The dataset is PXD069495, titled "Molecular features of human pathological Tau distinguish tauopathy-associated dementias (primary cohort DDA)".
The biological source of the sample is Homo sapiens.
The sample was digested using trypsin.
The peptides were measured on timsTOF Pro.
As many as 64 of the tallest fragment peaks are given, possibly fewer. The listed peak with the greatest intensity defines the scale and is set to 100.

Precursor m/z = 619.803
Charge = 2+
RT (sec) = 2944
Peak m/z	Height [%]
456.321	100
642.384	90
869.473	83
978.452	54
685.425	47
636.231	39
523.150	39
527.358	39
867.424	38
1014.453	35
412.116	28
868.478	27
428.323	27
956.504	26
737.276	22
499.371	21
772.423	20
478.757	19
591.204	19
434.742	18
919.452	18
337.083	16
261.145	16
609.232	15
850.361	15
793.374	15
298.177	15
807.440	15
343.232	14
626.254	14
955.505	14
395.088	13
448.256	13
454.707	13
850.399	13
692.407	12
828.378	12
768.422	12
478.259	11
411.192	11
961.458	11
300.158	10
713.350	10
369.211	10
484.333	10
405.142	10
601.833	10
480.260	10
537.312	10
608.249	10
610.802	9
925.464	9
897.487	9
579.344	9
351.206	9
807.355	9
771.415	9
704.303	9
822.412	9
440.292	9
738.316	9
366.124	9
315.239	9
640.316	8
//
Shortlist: {"KITIADC(+47.98)GQLE": "probable, 90%"}
Explained intensity: 33%; Backbone bonds with an ion: 7 of 10; Protein match: Peptidyl-prolyl cis-trans isomerase A (PPIA, P62937); Location: 155-165; Organism: Homo sapiens; Residues the ladder does not order: K1-T3, L10-E11
Fragment matches:
| m/z | ion |
|---|---|
| 261.15 | y2 |
| 300.16 | int(IAD) |
| 315.24 | a3 |
| 337.08 | int(C(+47.98)GQ) |
| 343.23 | b3 |
| 395.09 | int(ADC(+47.98)G) |
| 428.32 | a4 |
| 456.32 | b4 |
| 527.36 | b5 |
| 610.80 | precursor-H2O++ |
| 642.38 | b6 |
| 793.37 | b7 |
| 850.40 | b8 |
| 978.45 | b9 |